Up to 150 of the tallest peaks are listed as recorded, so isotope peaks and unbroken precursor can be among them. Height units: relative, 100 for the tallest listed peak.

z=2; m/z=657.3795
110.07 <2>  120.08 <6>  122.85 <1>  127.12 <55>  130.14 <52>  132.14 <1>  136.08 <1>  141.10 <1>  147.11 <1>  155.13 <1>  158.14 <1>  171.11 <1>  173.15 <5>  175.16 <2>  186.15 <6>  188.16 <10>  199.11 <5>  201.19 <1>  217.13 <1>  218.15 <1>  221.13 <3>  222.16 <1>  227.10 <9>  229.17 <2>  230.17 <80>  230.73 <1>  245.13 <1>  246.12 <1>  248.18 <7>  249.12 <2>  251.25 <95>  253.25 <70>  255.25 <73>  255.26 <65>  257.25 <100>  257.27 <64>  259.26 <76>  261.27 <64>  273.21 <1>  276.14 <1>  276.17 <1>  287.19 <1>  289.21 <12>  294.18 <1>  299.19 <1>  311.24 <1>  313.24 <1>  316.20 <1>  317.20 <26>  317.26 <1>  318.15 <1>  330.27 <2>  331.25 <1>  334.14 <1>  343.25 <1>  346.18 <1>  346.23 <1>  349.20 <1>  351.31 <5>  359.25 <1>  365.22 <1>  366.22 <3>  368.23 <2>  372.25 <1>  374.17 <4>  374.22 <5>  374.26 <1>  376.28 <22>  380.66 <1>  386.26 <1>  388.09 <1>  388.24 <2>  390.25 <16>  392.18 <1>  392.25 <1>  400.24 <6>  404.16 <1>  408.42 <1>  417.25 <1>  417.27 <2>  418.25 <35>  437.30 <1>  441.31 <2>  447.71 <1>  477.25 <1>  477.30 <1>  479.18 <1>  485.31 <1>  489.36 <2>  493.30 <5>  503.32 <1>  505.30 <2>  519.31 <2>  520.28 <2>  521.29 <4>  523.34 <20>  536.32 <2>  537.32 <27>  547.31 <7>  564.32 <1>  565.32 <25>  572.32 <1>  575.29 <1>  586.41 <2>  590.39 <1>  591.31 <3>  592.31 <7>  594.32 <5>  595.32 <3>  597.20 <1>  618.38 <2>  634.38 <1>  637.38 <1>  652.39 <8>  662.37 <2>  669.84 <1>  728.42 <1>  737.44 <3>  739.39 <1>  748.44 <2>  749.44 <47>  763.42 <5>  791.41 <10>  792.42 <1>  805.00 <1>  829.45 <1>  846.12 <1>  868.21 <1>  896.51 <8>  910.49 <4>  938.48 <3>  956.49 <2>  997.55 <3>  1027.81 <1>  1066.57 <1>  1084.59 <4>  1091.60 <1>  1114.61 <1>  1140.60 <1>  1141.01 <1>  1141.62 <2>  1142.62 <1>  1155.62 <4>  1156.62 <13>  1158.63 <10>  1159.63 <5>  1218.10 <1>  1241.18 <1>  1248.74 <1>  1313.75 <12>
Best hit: [TMT6plex]-STFPEFK[TMT6plex] [near certain]
Modifications: a TMT 6/10/11-plex tag on the N-terminus and a TMT 6/10/11-plex tag on K7; Elemental formula: C57[13C]8H98N10[15N]2O16; Calculated monoisotopic mass: 1312.7433 Da; Matched intensity: 38%; Bond coverage: 6 of 6; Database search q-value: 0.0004; Protein: CSMD (MGAL_10B076815, A0A8B6GEX6); Stretches of unproven order: none
Labelled peaks: 230.17 (intact tag) | 127.12 (reporter) | 130.14 (reporter) | 749.44 (y4) | 418.25 (b2) | 537.32 (a3) | 317.20 (b1) | 565.32 (b3) | 376.28 (y1) | 523.34 (y2) | 390.25 (a2) | 1313.75 (p) | 289.21 (a1) | 791.41 (b5) | 896.51 (y5) | 652.39 (y3) | 547.31 (b3-H2O) | 120.08 (immonium F) | 400.24 (b2-H2O) | 763.42 (a5) | 910.49 (a6) | 374.17 (internal-FPE) | 997.55 (y6) | 938.48 (b6) | 366.22 (y4-H2O^2) | 662.37 (b4) | 634.38 (y3-H2O) | 346.18 (internal-TFP) | 359.25 (y1-NH3) | 792.42 (b5+i)

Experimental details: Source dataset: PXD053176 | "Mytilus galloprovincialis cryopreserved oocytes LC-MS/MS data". Organism: Mytilus galloprovincialis. Cleavage enzyme: trypsin. Which instrument? LTQ Orbitrap Elite.